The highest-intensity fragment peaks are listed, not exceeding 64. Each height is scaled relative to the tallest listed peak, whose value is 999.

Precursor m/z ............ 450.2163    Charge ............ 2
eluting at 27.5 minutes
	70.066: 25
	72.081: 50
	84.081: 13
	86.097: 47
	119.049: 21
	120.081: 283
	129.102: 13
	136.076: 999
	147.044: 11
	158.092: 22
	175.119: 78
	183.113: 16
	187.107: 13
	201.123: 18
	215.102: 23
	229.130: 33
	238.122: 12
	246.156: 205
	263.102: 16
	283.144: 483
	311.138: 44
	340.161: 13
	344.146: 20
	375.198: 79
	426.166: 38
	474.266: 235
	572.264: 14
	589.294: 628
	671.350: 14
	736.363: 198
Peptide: YFDVEAR
Reliability: 99%
Could also be: none found
PTMs: none
Elemental formula: C41H58N10O13
Theoretical neutral mass: 898.4185 Da
Precursor error: -0.5 ppm
Protein match: Glutamate decarboxylase (SMACR_01357, A0A8S8ZUT5)
Observed mass: 898.418 Da
Peaks accounted for: 136.076: imm(Y); 589.294: y(5); 283.144: a(2); 120.081: imm(F); 474.266: y(4); 246.156: y(2); 736.363: y(6); 375.198: y(3); 175.119: y(1); 72.081: imm(V); 311.138: b(2); 426.166: b(3); 229.130: y(2)-NH3; 215.102: int DV; 158.092: y(1)-NH3; 344.146: int DVE; 263.102: int FD; 572.264: y(5)-NH3; 187.107: int DV-CO

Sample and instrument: Sampled organism(s): Sordaria macrospora. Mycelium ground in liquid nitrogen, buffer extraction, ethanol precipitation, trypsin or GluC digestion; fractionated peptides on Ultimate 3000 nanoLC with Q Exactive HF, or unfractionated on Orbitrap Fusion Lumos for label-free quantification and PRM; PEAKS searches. Peptides were generated by digestion with trypsin.